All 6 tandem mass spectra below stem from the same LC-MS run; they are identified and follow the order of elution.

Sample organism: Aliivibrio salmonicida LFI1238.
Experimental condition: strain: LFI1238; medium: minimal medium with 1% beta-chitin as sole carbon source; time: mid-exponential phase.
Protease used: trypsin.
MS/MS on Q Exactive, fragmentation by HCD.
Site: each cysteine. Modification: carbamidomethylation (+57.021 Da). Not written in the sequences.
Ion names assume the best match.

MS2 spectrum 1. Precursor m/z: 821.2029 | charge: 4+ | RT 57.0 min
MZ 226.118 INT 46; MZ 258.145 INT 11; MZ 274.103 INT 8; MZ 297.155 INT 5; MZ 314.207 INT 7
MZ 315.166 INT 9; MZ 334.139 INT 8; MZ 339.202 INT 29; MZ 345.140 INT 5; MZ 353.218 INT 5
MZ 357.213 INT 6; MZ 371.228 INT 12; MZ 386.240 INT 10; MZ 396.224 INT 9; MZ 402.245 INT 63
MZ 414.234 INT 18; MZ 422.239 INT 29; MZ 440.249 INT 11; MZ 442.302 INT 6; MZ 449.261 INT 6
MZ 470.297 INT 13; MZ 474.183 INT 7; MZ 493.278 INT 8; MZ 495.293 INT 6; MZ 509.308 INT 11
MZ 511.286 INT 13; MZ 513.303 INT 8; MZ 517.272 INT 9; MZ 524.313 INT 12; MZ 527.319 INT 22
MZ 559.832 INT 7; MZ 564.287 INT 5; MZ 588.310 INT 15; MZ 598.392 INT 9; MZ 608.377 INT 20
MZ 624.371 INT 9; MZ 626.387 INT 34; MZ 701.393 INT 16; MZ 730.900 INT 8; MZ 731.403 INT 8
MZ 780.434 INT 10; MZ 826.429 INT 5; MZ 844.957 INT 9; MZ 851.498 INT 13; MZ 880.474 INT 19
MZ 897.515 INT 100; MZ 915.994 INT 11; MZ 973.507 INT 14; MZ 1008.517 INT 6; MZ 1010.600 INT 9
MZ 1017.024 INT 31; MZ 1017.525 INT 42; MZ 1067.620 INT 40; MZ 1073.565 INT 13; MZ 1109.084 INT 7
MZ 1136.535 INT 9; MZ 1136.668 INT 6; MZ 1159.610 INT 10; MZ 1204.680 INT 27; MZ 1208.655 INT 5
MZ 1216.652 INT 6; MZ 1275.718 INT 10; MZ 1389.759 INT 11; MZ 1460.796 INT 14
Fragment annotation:
402.245: y4
517.272: y5
588.310: y6
701.393: y7
897.515: y9
449.261: y9 2+
1010.600: y10
1067.620: y11
1204.680: y12
1275.718: y13
1389.759: y14
1460.796: y15
730.900: y15 2+
780.434: y16 2+
844.957: y17 2+
880.474: y18 2+
915.994: y19 2+
973.507: y20 2+
1017.024: y21 2+
1073.565: y22 2+
1109.084: y23 2+
1159.610: y24 2+
314.207: b3
371.228: b4
470.297: b5
527.319: b6
626.387: b7
851.498: b9
1136.668: b12
1008.517: y21-NH3 2+
353.218: b4-H2O
509.308: b6-H2O
608.377: b7-H2O
442.302: a5
598.392: a7
226.118: int PQ
258.145: int VTG
274.103: int SDA
315.166: int TGVG
339.202: int PQI
345.140: int SDAA
357.213: int VTGV
414.234: int QITA
440.249: int PQIT
511.286: int PQITA
624.371: int PQITAI
731.403: y15 2+ M+1
1017.525: y21 2+ M+1
Plausible peptides:
1) IVTGVGVPQITAISDAAEVANAHGIPVIADGGIR	0.99
Mods: none
Monoisotopic mass: 3280.7779 Da
Precursor mass error: +1.4 ppm
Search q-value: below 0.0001

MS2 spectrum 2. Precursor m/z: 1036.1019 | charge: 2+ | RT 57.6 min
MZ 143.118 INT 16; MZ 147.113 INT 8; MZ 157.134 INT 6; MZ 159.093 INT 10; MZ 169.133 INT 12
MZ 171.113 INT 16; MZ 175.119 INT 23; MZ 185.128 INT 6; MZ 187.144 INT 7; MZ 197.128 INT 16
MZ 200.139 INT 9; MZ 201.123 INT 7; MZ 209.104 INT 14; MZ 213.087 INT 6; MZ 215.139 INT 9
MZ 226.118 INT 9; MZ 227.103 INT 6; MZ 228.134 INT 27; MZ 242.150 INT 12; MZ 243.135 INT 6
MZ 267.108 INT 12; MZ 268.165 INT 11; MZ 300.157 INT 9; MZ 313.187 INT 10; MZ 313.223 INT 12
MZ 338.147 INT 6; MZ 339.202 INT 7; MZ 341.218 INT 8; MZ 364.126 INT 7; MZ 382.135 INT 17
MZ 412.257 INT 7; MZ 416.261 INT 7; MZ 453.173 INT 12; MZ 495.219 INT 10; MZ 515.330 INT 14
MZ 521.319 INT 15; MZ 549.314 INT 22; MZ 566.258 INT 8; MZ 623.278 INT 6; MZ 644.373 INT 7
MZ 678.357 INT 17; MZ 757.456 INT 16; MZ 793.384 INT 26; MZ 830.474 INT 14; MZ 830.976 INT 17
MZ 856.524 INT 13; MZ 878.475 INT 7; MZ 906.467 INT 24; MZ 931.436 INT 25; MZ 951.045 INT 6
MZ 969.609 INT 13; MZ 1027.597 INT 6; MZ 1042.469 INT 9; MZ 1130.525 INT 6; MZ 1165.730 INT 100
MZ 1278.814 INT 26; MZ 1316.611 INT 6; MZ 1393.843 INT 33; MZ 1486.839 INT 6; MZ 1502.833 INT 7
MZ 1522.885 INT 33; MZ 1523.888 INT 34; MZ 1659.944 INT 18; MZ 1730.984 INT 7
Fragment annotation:
175.119: y1
416.261: y3
515.330: y4
644.373: y5
757.456: y6
856.524: y7
969.609: y8
1165.730: y10
1278.814: y11
1393.843: y12
1522.885: y13
1659.944: y14
830.474: y14 2+
1730.984: y15
951.045: y17 2+
171.113: b2
228.134: b3
341.218: b4
412.257: b5
549.314: b6
678.357: b7
793.384: b8
906.467: b9
143.118: a2
200.139: a3
313.223: a4
521.319: a6
878.475: a9
157.134: int LA-CO
169.133: int PV-CO
185.128: int LA
197.128: int PV
209.104: int AH
215.139: int LE-CO
242.150: int IQ
243.135: int LE
267.108: int HE
338.147: int AHE
364.126: int HED-H2O
382.135: int HED
453.173: int AHED
495.219: int HEDL
830.976: y14 2+ M+1
1523.888: y13 M+1
Plausible peptides:
1) AVGLAHEDLPVLVLEVIQR	0.99
Mods: none
Monoisotopic mass: 2070.1837 Da
Precursor mass error: +2.7 ppm
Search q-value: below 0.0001

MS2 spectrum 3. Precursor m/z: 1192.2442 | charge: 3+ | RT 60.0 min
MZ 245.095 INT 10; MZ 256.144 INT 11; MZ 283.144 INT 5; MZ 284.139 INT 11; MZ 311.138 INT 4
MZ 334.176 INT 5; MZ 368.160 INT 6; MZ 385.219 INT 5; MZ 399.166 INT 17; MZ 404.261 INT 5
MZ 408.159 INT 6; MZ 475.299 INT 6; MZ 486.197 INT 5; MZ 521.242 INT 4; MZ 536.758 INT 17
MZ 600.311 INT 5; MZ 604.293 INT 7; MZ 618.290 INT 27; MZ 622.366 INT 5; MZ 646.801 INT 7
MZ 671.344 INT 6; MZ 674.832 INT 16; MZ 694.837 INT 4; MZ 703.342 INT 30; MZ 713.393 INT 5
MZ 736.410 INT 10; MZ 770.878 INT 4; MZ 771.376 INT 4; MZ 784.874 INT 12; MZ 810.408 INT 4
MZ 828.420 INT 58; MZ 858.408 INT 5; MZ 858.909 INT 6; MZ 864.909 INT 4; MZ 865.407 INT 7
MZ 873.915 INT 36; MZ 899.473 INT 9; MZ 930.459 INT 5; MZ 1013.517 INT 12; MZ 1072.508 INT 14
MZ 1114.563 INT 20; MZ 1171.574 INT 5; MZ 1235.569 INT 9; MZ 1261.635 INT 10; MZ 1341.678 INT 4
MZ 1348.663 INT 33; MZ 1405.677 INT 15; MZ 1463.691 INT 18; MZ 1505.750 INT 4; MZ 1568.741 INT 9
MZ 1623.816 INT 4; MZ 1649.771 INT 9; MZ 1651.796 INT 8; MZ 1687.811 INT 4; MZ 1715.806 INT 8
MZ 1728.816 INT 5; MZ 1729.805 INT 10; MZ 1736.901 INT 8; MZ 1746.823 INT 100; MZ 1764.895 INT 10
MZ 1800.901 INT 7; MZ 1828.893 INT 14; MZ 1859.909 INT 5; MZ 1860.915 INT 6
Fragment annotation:
404.261: y3
475.299: y4
622.366: y5
736.410: y6
899.473: y7
1013.517: y8
1114.563: y9
1261.635: y10
1463.691: y12
1649.771: y13
1746.823: y14
873.915: y14 2+
1859.909: y15
930.459: y15 2+
600.311: b5
713.393: b6
828.420: b7
1072.508: b9
536.758: b9 2+
1235.569: b10
618.290: b10 2+
1348.663: b11
674.832: b11 2+
1405.677: b12
703.342: b12 2+
1568.741: b13
784.874: b13 2+
1715.806: b14
858.408: b14 2+
1828.893: b15
1728.816: y14-H2O
1729.805: y14-NH3
864.909: y14-H2O 2+
865.407: y14-NH3 2+
810.408: b7-H2O
1171.574: b10-CH4SO
1341.678: b12-CH4SO
1764.895: b15-CH4SO
1687.811: a14
1800.901: a15
245.095: int PM[Oxidation]
256.144: int PW-CO
283.144: int YF-CO
284.139: int PW
311.138: int YF
334.176: int YLG
368.160: int GYF
385.219: int LDR
399.166: int PWD
408.159: int PM[Oxidation]Y
486.197: int PWDS
521.242: int PM[Oxidation]YL
858.909: b14 2+ M+1
1860.915: y15 M+1
Plausible peptides:
1) SQLDRIDPM[Oxidation]YLGYFIPWDSFTNYNFATKR	0.99
Mods: oxidation on M9
Monoisotopic mass: 3573.7027 Da
Precursor mass error: +2.2 ppm
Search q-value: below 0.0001

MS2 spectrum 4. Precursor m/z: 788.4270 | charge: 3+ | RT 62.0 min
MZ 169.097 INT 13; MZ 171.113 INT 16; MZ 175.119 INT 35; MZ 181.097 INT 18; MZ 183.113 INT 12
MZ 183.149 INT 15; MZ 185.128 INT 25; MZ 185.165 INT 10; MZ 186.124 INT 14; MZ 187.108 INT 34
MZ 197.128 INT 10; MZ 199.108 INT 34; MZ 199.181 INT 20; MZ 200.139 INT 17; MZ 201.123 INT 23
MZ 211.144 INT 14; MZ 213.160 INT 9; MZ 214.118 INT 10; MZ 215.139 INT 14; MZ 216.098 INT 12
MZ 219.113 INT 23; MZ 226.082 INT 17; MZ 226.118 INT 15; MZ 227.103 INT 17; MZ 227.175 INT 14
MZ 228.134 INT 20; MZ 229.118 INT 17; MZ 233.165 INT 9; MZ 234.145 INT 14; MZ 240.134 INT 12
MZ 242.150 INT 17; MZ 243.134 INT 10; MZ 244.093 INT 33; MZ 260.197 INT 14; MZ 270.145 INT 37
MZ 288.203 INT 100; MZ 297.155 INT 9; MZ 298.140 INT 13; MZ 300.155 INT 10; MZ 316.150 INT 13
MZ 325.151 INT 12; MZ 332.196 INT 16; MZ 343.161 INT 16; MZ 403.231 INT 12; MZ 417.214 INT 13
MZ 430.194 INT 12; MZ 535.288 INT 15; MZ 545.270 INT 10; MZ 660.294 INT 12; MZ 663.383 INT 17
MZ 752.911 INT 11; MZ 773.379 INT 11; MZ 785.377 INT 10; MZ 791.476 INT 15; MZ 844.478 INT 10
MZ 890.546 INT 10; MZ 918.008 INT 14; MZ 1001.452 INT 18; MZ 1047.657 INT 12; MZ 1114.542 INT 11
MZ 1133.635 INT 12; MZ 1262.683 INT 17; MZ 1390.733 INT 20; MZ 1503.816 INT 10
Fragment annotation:
175.119: y1
288.203: y2
403.231: y3
663.383: y5
332.196: y5 2+
791.476: y6
890.546: y7
1133.635: y9
1262.683: y10
1390.733: y11
1503.816: y12
844.478: y14 2+
918.008: y15 2+
187.108: b2
316.150: b3
430.194: b4
169.097: b2-H2O
298.140: b3-H2O
325.151: int VEN-H2O
343.161: int VEN
Plausible peptides:
1) SVENVFALIQENEVKFIDLR	0.99
Mods: none
Monoisotopic mass: 2362.2533 Da
Precursor mass error: +2.5 ppm
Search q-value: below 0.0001

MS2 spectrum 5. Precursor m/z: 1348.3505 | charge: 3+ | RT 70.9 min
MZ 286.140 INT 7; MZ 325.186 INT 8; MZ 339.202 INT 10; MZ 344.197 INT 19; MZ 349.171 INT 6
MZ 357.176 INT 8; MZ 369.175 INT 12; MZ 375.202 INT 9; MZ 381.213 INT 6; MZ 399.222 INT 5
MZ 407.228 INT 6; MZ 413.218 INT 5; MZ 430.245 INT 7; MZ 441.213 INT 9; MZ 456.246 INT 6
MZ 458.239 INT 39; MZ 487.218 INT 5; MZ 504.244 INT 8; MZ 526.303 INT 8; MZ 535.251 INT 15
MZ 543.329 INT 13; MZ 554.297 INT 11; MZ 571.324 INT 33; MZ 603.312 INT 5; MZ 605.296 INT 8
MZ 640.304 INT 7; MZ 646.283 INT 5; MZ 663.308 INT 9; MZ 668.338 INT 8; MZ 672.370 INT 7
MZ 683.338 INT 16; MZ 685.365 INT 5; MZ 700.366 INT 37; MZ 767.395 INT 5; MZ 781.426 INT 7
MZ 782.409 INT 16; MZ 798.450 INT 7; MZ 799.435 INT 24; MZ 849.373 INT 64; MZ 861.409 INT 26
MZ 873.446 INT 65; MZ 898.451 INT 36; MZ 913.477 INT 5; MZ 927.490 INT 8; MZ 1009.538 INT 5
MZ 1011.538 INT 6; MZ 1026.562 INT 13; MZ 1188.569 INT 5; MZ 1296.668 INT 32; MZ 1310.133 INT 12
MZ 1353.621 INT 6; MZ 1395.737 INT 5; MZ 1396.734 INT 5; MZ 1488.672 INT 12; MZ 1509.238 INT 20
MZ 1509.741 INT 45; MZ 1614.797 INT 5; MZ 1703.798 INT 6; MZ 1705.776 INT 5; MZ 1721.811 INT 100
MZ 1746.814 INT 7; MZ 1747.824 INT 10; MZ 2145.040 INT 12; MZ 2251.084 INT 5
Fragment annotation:
349.171: y3
535.251: y4
663.308: y5
873.446: y7
1353.621: y11
1721.811: y14
861.409: y14 2+
2251.084: y19
1310.133: y23 2+
1509.238: y27 2+
325.186: b3
571.324: b5
685.365: b6
798.450: b7
927.490: b8
1026.562: b9
646.283: y5-NH3
1703.798: y14-H2O
407.228: b4-NH3
554.297: b5-NH3
668.338: b6-NH3
781.426: b7-NH3
1009.538: b9-NH3
543.329: a5
286.140: int PTS
339.202: int PLQ
344.197: int PVF
357.176: int NLE
369.175: int PGVD
375.202: int FNL
399.222: int PTSL
456.246: int NLEV
458.239: int PVFN
504.244: int FNLE
640.304: int PLQWD
700.366: int PVFNLE
1509.741: y27 2+ M+1
Plausible peptides:
1) NIPVFNLEVPTSLPGVDTSILDPRDTYTDPLQWDSK	0.90
Mods: none
Monoisotopic mass: 4042.0211 Da
Precursor mass error: +2.1 ppm
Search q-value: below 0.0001

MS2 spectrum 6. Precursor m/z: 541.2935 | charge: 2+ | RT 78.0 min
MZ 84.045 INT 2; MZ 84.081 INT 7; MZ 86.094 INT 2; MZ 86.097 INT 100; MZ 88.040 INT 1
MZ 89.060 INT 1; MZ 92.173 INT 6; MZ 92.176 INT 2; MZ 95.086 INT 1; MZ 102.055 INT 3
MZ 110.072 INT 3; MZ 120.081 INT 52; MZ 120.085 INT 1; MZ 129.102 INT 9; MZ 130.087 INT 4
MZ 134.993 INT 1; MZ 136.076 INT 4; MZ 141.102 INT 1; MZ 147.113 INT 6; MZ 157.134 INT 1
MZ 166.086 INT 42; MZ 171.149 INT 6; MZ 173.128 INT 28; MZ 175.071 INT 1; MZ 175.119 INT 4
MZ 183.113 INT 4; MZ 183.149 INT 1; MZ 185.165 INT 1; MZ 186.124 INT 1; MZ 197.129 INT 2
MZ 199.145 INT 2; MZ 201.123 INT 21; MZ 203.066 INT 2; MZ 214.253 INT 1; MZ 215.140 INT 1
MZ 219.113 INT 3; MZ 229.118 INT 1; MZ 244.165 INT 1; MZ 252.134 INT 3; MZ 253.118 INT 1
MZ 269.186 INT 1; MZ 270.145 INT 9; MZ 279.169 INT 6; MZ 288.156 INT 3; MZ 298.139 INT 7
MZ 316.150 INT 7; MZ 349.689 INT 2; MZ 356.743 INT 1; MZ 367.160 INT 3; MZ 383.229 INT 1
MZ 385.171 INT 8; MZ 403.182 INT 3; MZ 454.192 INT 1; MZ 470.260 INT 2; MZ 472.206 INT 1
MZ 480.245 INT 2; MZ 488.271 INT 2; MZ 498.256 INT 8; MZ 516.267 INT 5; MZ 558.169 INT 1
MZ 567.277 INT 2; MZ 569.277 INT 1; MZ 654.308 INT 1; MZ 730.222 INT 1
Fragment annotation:
166.086: y1
279.169: y2
201.123: b2
316.150: b3
403.182: b4
516.267: b5
183.113: b2-H2O
298.139: b3-H2O
385.171: b4-H2O
498.256: b5-H2O
173.128: a2
288.156: a3
488.271: a5
175.071: int SS
203.066: int DS
229.118: int LD
86.097: immonium L/I
88.040: immonium D
120.081: immonium F
Plausible peptides:
1) SLDSIISSLF	0.99
Mods: none
Monoisotopic mass: 1080.5703 Da
Precursor mass error: +2.0 ppm
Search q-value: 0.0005